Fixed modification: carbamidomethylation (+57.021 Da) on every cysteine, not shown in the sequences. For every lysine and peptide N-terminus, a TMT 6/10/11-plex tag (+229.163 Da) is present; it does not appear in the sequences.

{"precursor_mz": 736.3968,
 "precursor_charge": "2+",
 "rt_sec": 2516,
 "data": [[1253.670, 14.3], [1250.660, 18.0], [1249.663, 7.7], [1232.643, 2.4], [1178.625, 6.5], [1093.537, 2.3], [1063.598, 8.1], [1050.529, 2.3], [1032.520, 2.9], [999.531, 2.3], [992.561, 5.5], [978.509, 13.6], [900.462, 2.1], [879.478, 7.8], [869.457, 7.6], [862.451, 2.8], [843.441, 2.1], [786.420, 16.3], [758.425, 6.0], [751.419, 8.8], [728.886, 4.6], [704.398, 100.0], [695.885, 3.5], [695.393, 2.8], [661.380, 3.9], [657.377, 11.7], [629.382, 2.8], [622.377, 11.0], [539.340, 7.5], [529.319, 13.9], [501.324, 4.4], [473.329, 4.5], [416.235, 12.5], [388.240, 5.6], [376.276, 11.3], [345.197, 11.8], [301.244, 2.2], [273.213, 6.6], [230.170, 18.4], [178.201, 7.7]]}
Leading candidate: DALQEM(ox)YK - 99%
Mass error: -0.2 ppm
Intensity explained: 71%
Cleavages seen: 7 of 7
Protein: 1-acyl-sn-glycerol-3-phosphate acyltransferase gamma (Agpat3, Q9D517)
Protein positions: 282-289
Measured neutral mass: 1470.779 Da
Fragment ions:
intact tag 230.17
b(1) 345.20
y(1) 376.28
a(2) 388.24
b(2) 416.24
a(3) 501.32
b(3) 529.32
y(2) 539.34
y(3)-CH4SO 622.38
a(4) 629.38
b(4) 657.38
parent-CH4SO²⁺ 704.40
y(4)-CH4SO 751.42
a(5) 758.43
b(5) 786.42
b(6)-CH4SO 869.46
y(5)-CH4SO 879.48
y(6)-CH4SO 992.56
b(7)-CH4SO 1032.52
y(7)-CH4SO 1063.60

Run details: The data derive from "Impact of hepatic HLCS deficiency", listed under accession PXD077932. Sample from Mus musculus. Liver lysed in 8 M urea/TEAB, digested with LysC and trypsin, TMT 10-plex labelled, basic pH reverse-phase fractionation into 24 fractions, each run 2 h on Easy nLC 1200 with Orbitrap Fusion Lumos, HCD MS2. Sample conditions: run type: fraction series; material: liver; genotype: Hlcs floxed; time: 24 h fasted; tmt mix: eGFP-injected control and iCre-injected Hlcs liver knockout; fraction: 16. Digestion protease: trypsin. Tandem mass spectra were obtained on Orbitrap Fusion Lumos by means of HCD fragmentation.